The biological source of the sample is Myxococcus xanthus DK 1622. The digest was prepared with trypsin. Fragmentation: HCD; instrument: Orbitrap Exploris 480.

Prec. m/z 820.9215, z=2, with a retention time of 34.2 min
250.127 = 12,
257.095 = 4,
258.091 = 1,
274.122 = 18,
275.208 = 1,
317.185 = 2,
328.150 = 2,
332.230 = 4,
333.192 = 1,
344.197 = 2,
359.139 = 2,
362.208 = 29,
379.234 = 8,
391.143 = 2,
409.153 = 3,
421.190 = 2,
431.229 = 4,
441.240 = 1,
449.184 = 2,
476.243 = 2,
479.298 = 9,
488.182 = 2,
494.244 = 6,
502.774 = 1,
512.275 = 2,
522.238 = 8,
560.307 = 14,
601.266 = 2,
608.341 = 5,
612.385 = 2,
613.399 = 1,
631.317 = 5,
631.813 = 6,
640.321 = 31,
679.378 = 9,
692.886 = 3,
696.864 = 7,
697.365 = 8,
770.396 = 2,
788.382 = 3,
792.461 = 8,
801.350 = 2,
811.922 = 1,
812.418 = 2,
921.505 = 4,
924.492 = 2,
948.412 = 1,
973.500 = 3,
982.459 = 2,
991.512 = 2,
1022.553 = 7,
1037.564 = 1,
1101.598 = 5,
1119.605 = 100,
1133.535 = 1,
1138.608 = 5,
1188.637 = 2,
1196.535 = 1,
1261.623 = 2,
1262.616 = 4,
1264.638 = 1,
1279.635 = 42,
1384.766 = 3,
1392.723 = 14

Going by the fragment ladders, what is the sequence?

The precursor is at m/z 820.9215, its charge is 2+, and its neutral mass is 1639.828 Da.

y ladder as read from the C-terminus, with water plus a proton (19.018) as the base:
y2 275.208: +256.190 = tentatively K + K
y3 332.230: +57.022 = G
y4 479.298: +147.068 = F
y5 608.341: +129.043 = E
y6 679.378: +71.037 = A
y7 792.461: +113.083 = L/I
y8 921.505: +129.044 = E
y9 1022.553: +101.048 = T
y10 1119.605: +97.052 = P
y11 1279.635: +160.030 = C(+57.02)
y12 1392.723: +113.088 = L/I
MH+ minus the last y ion: 248.11 = perhaps F + T (order unknown)

b series, reading in from the N-terminus, initial value a proton (1.007):
b? 362.208: +361.201 = a gap, left open
b? 522.238: +160.030 = C(+57.02)

What the steps support is [248.11]LC[Carbamidomethyl]PTELAEFG[256.190]; they leave the rest open. Leu and Ile weigh the same, so both are written L.

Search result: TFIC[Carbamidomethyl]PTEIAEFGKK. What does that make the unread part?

- TF: calculated 248.116, observed 248.11
- KK: calculated 256.190, observed 256.190
Peptide mass: 1639.828 Da (calculated).

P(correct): 99%
Fragment ions: internal C[Carbamidomethyl]P (258.091), internal IC[Carbamidomethyl] (274.122), y2 (275.208), internal PTE (328.150), y3 (332.230), internal FGK (333.192), b3-H2O (344.197), internal C[Carbamidomethyl]PT (359.139), b3 (362.208), internal FIC[Carbamidomethyl] (421.190), y4 (479.298), internal C[Carbamidomethyl]PTE (488.182), a4 (494.244), y9-H2O 2+ (502.774), internal PTEIA (512.275), b4 (522.238), y10 2+ (560.307), y5 (608.341), y11-H2O 2+ (631.317), y11-NH3 2+ (631.813), y11 2+ (640.321), y6 (679.378), y12 2+ (696.864), y12 2+ isotope (697.365), y13 2+ (770.396), y7 (792.461), parent-H2O 2+ (811.922), parent-H2O 2+ isotope (812.418), y8 (921.505), y9 (1022.553), y10-H2O (1101.598), y10 (1119.605), y11-H2O (1261.623), y11-NH3 (1262.616), y11 (1279.635), y12 (1392.723)